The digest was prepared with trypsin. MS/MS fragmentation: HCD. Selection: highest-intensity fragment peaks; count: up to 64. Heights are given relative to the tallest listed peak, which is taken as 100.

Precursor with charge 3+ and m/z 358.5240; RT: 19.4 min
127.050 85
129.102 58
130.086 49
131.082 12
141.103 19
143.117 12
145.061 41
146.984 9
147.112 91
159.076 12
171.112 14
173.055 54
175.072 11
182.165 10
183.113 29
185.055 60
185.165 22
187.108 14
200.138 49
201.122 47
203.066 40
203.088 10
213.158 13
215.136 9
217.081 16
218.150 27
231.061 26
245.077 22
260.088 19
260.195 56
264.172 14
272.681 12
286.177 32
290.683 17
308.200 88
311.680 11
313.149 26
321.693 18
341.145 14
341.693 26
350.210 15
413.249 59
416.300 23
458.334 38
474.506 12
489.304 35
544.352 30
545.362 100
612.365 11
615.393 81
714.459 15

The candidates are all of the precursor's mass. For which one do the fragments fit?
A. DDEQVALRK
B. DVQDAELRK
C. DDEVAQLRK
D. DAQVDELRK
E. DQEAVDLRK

C, that is, DDEVAQLRK.

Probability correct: 99%
Annotation:
mz,ion
129.102,y1-H2O
130.086,y1-NH3
147.112,y1
200.138,y3-NH3^2
203.066,a2
231.061,b2
272.681,y4^2
308.200,y5^2
413.249,y7-H2O^2
416.300,y3
544.352,y4
615.393,y5
714.459,y6